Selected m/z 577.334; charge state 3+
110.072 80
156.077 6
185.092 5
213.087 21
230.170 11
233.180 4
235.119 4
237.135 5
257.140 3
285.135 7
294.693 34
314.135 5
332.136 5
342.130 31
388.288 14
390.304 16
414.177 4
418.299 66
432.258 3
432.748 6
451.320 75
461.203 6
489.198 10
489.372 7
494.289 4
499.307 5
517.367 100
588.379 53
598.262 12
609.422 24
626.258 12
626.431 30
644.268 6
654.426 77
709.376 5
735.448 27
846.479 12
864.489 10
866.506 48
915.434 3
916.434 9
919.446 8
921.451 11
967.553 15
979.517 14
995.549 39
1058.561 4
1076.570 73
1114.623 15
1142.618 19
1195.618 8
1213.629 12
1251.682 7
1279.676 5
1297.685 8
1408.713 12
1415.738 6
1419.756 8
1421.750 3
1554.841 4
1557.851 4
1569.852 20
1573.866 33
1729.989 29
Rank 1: (tmtpro)-LVHPDEFHK(tmtpro), 99%
PTMs: a TMTpro tag on the N-terminus and a TMTpro tag on K9
Chemical formula: C68[13C]14H126N16[15N]4O20
Explained intensity: 80%
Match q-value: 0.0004
From protein: Myotilin isoform X1 (MYOT, A0A9F2NW81)
Protein positions: 308-316
Organism: Python bivittatus
Precursor neutral mass: 1728.980 Da
Order taken from the database: none
Peak labels:
110.072	immonium H
185.092	int. PD-CO
213.087	int. PD
235.119	int. HP
237.135	int. VH
257.140	int. FH-CO
285.135	int. FH
294.693	y2++
342.130	int. PDE
390.304	a1
414.177	int. EFH
418.299	b1
432.748	y4++
451.320	y1
489.198	int. PDEF
489.372	a2
517.367	b2
588.379	y2
626.258	int. PDEFH
626.431	a3
654.426	b3
735.448	y3
846.479	y4-H2O
864.489	y4
866.506	b5
967.553	a6
979.517	y5
995.549	b6
1058.561	y6-H2O
1076.570	y6
1114.623	a7
1142.618	b7
1195.618	y7-H2O
1213.629	y7
1251.682	a8
1279.676	b8
1729.989	precursor

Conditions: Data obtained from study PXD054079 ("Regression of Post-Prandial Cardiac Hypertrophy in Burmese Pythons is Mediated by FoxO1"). This sample is of Python bivittatus origin. Recorded for this sample: material: heart ventricle tissue; mixed: pooled feeding timepoints (TMT multiplex). Digestion: trypsin. The instrument was Q Exactive HF-X. The peak lists were processed by MaxQuant, which moves fragments of known charge to their 1+ m/z.